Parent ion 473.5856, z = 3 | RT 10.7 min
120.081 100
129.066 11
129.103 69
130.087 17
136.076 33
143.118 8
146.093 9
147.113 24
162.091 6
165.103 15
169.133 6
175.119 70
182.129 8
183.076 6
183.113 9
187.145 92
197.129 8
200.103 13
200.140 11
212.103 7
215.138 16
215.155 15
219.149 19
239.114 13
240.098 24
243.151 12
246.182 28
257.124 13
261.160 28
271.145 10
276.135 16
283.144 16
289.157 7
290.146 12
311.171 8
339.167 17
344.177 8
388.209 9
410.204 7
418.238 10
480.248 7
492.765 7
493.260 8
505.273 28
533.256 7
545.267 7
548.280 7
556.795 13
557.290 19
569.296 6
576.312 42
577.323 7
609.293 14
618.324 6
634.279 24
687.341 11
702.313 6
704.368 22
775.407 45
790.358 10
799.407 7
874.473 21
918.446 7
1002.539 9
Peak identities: 120.081 -> imm F; 175.119 -> y1; 775.407 -> y7; 576.312 -> y5; 261.160 -> a2; 505.273 -> y4; 704.368 -> y6; 874.473 -> y8; 557.290 -> y10-NH3^2+; 276.135 -> internal FQ; 556.795 -> b10-NH3^2+; 257.124 -> internal QQ; 200.103 -> internal AQ; 290.146 -> y2; 687.341 -> y6-NH3; 418.238 -> y3; 271.145 -> b2-H2O; 1002.539 -> y9; 388.209 -> y7^2+; 344.177 -> y6-NH3^2+; 493.260 -> y9-NH3^2+; 492.765 -> y9-H2O^2+; 545.267 -> b4; 289.157 -> b2
Putative peptide: [Acetyl]-VFQQVAQASKDR (confidence 0.85)
Monoisotopic mass: 1417.7314 Da
Precursor error: +2.5 ppm
Bonds covered: 10 of 11
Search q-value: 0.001
Precursor neutral mass: 1417.735 Da

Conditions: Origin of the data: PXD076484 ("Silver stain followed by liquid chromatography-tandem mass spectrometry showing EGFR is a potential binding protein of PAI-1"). Sample source (organism): Homo sapiens. Protein digestion was performed with trypsin. Fragment spectra were generated by HCD and measured on Q Exactive Plus.